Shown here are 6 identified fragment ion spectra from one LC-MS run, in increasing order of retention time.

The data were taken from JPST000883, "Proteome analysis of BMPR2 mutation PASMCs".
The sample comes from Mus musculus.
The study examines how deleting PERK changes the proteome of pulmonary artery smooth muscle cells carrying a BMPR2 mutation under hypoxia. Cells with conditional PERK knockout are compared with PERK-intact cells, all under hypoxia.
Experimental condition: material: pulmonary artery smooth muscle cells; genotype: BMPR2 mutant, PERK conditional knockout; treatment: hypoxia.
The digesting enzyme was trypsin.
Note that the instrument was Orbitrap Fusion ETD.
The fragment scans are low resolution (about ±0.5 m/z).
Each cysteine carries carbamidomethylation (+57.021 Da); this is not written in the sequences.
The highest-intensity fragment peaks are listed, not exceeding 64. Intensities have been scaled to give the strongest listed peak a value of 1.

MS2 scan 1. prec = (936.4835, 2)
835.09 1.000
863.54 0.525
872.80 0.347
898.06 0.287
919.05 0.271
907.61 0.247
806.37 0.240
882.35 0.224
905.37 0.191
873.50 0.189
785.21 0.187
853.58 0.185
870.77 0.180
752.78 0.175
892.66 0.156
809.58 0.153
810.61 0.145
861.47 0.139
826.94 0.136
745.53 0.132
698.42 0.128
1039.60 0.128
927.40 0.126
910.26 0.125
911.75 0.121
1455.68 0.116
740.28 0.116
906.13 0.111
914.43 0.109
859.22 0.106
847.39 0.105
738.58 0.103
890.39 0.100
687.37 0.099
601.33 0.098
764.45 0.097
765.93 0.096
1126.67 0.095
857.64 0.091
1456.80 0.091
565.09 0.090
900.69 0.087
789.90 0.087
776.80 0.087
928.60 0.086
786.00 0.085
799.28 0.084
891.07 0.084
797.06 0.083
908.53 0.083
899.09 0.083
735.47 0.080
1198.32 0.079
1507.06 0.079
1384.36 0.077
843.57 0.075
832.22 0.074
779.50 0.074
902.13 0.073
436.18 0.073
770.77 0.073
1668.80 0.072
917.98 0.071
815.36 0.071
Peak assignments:
872.80 → y16++
601.33 → b5
1455.68 → b13
1668.80 → b15 +NV
835.09 → b15++
843.57 → y8-NH3
907.61 → b8-H2O
863.54 → b16++ or y16-H2O++
927.40 → precursor-H2O++
908.53 → b8-H2O M+1
1456.80 → b13 M+1
Candidate peptides:
1) KQTENARPSGEKENVGK, probability 0.90
Elemental formula: C76H130N26O29
Protein match: LIM domain and actin-binding protein 1 (Lima1, Q9ERG0)

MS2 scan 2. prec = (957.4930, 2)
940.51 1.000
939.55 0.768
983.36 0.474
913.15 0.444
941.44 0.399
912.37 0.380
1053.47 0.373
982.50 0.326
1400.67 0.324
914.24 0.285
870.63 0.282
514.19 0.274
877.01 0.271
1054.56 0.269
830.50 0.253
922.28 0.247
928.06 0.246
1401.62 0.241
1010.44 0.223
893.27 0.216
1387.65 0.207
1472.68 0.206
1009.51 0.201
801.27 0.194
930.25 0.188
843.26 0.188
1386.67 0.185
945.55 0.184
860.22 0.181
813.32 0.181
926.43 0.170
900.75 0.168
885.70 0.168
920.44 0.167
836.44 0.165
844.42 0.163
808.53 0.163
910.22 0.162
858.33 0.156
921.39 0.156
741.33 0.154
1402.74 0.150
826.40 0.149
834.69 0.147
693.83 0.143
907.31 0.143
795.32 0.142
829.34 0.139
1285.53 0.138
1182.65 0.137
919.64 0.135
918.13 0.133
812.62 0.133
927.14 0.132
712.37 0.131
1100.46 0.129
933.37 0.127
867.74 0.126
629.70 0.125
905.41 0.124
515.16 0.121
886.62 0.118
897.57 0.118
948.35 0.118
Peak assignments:
514.19 → y5
982.50 → y9
1053.47 → y10 +A
1182.65 → y11 +E
1285.53 → b12
1400.67 → b13 +D
843.26 → b8-H2O
948.35 → precursor-H2O++
515.16 → y5 M+1
1054.56 → y10 M+1
1401.62 → b13 M+1
Candidate peptides:
1) ASMVQSQEAPKQDAPAKK, probability 0.90
Elemental formula: C80H136N24O28S
Protein match: Ribosome-binding protein 1 (Rrbp1, Q99PL5)

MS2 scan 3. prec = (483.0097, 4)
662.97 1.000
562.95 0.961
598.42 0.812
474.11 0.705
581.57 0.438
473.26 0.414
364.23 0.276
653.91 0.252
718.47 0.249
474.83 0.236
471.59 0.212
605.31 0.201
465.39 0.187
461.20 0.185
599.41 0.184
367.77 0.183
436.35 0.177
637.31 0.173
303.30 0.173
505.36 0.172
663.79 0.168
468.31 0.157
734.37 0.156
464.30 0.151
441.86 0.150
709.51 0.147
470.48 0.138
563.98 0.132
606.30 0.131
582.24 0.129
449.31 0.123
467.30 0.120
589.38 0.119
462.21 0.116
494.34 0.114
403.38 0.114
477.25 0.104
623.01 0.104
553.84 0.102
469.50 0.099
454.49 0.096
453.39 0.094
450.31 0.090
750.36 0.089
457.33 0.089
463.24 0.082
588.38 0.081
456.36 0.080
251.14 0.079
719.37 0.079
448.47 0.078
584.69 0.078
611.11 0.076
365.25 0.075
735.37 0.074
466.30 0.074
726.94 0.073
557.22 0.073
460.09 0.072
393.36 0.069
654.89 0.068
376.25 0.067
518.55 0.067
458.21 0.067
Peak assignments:
505.36 → y9++
562.95 → y10++ +D
598.42 → y11++ +A
662.97 → y12++ +E
726.94 → y13++ +Q
251.14 → b2 +HL
364.23 → b3 +L
477.25 → b4 +I
303.30 → b5++ +Q
734.37 → b6 +E
367.77 → b6++
403.38 → b7++ +A
605.31 → b5 or b11++
365.25 → b3 M+1
735.37 → b6 M+1
Candidate peptides:
1) HLLIQEADTTSHHLSVK, probability 0.99
Elemental formula: C84H137N25O27
Protein match: A disintegrin and metalloproteinase with thrombospondin motifs 2 (Adamts2, Q8C9W3)

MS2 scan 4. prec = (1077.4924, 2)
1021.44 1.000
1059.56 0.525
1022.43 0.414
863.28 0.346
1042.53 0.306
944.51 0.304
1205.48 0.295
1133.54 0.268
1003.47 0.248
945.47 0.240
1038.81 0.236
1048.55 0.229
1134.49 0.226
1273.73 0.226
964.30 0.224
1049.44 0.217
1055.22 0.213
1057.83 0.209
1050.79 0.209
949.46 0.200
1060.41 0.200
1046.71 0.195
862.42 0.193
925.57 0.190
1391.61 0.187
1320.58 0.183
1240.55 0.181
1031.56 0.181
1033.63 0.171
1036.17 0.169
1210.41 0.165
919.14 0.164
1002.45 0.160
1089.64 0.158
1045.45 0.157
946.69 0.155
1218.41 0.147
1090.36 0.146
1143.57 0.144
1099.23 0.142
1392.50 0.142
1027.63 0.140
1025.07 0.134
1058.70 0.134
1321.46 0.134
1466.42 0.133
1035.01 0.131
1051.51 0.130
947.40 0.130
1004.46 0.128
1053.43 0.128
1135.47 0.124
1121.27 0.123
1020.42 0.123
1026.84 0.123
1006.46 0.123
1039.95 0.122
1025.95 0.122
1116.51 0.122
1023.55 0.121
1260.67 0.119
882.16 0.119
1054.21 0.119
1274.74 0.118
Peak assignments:
863.28 → y8
964.30 → y9 +T
1021.44 → y10 +G
1134.49 → y11 +L
1205.48 → y12 +A
1320.58 → y13 +D
1391.61 → y14 +A
949.46 → b9
1020.42 → b10 +A
1133.54 → b11 +L
1002.45 → b10-H2O
947.40 → y9-NH3 or y19++
1116.51 → b11-NH3 or y11-H2O
1022.43 → y10 M+1
1135.47 → y11 M+1
1321.46 → y13 M+1
1392.50 → y14 M+1
Candidate peptides:
1) LFQEGSTADALGTGADGQMER, probability 0.90
Elemental formula: C88H140N26O35S
Protein match: Interleukin-6 receptor subunit beta (Il6st, Q00560)

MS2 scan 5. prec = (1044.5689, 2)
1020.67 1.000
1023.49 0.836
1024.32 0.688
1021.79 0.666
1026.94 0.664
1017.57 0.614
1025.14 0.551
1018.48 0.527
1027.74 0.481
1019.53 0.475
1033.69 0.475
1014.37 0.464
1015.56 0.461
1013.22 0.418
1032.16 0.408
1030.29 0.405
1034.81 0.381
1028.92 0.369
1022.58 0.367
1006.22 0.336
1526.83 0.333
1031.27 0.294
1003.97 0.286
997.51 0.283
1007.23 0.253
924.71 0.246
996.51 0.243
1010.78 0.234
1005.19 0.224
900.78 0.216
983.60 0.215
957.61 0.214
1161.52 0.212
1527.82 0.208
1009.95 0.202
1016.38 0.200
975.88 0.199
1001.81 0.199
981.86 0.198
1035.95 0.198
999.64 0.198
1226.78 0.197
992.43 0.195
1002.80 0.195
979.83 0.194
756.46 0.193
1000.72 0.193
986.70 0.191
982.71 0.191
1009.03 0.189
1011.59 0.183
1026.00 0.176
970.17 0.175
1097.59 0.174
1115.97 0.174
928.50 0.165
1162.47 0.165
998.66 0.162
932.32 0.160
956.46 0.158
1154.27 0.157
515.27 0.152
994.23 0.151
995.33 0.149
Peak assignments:
515.27 → y5
756.46 → y7 +LK
1097.59 → y10 +DLI
1226.78 → y11 +E
1526.83 → y15
928.50 → y18++ +TEV
994.23 → y19++ +M
1527.82 → y15 M+1
Candidate peptides:
1) TMTEVGGSVEDLILKGPITK, probability 0.90
Elemental formula: C91H158N22O31S
Protein match: Cathepsin D (Ctsd, P18242)

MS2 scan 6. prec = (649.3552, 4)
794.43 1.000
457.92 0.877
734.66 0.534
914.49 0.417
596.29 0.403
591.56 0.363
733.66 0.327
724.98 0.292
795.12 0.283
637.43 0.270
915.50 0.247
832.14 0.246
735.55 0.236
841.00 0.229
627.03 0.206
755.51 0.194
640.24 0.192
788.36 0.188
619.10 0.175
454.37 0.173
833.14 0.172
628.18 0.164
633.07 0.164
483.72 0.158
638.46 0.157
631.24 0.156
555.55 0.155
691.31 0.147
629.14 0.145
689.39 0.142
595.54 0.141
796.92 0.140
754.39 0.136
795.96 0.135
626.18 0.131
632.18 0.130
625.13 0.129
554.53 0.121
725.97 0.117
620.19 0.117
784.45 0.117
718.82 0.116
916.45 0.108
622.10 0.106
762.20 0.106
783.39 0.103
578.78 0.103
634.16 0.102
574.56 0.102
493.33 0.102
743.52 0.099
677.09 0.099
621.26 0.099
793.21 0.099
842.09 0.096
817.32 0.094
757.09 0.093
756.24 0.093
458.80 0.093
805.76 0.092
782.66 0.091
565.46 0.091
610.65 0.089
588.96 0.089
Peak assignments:
454.37 → y4
914.49 → y8
457.92 → y8++
622.10 → y12++
794.43 → y22+++
733.66 → b13++
841.00 → b16++ +GSA
915.50 → y8 M+1
Candidate peptides:
1) TIPYSDKLFGMVLGSAPYTVPLPK, probability 0.99
Elemental formula: C123H192N26O33S
Protein match: MICOS complex subunit Mic60 (Immt, Q8CAQ8)